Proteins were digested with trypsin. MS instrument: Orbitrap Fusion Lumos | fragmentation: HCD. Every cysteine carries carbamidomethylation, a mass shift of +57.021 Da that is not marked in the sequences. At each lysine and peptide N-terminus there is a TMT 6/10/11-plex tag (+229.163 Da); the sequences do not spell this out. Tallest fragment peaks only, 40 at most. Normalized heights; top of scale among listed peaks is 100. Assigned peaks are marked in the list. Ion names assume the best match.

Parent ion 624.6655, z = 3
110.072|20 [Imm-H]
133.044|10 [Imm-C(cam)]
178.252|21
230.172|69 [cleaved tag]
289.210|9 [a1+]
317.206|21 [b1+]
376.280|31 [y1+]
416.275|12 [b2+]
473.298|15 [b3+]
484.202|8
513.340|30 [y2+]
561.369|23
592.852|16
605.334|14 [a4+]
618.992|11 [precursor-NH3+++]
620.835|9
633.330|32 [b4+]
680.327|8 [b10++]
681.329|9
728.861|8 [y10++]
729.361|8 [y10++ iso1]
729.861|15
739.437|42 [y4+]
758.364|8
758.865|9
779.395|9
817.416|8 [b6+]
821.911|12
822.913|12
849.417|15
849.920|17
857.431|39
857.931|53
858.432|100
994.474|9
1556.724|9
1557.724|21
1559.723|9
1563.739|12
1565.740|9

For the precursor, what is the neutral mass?
Using (m/z − 1.00728) × 3, the mass is 1870.975 Da.

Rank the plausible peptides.
SVGCPSCRPEHK 0.99

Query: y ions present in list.
y1, y2, y4 and y10.

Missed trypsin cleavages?
No missed cleavages.

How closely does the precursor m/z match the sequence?
The computed m/z is 624.6589; the error is therefore +10.6 ppm.

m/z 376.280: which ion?
The peak at m/z 376.280 is the ion y1+, which here means the last residue (K), charge 1+.